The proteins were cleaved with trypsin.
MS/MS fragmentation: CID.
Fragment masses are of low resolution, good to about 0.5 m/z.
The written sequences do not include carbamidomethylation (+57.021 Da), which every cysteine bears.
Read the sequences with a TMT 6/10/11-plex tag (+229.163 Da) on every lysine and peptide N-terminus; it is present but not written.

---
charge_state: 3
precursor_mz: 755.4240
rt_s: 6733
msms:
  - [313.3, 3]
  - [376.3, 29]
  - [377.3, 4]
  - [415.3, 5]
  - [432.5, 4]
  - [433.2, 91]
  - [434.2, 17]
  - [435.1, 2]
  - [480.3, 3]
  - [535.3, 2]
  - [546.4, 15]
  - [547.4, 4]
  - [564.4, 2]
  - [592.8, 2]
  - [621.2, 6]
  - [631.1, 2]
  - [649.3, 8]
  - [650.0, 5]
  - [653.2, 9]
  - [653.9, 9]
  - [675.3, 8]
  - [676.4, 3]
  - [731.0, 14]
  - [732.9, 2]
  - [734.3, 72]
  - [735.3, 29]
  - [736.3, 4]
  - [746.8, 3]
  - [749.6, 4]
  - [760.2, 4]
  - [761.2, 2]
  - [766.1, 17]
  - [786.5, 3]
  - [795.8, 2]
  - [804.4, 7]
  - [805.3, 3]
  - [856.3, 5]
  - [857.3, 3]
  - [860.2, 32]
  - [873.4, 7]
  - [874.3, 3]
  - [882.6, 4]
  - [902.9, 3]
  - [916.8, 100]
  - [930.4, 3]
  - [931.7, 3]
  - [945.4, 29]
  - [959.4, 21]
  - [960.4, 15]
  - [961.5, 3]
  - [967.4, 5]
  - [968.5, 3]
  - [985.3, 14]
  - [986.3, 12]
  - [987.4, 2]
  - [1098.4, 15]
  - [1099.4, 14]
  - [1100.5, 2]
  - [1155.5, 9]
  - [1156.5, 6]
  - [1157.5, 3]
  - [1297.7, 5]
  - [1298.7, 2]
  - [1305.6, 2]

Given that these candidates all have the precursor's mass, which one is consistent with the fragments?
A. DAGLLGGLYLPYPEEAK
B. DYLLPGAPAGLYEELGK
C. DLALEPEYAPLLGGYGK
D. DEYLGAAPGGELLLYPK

It is B, DYLLPGAPAGLYEELGK.

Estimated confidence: 99%
Matched peaks: 376.3 y1; 377.3 y1 iso1; 415.3 y2-H2O; 433.2 y2; 434.2 y2 iso1; 546.4 y3; 547.4 y3 iso1; 564.4 b9^2+; 592.8 b10^2+; 621.2 b3; 649.3 b11^2+; 653.2 y10^2+; 675.3 y4; 676.4 y4 iso1; 731.0 b12^2+; 734.3 b4; 735.3 b4 iso1; 766.1 y13^2+; 804.4 y5; 805.3 y5 iso1; 860.2 b14^2+; 916.8 b15^2+; 945.4 b16^2+; 959.4 b7; 967.4 y6; 968.5 y6 iso1; 1297.7 b11; 1298.7 b11 iso1; 1305.6 y10